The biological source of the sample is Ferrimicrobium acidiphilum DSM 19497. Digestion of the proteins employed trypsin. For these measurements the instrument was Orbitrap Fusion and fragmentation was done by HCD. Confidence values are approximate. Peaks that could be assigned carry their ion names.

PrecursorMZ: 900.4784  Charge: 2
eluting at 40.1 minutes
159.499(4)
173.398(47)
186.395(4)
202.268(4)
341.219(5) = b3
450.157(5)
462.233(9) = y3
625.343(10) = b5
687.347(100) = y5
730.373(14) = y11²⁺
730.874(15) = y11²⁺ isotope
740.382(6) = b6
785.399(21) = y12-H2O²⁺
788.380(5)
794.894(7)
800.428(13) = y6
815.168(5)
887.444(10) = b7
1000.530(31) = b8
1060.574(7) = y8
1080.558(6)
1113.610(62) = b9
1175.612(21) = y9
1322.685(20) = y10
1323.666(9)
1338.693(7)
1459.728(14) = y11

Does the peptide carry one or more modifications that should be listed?
No reportable modification.

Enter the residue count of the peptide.
The peptide is 14 residues long.

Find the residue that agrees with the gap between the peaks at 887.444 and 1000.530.
Gap: 113.086 | Match: leucine or isoleucine (L/I) | Residue mass: 113.084

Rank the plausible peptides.
LVQHFDFLIPQWEK (0.99)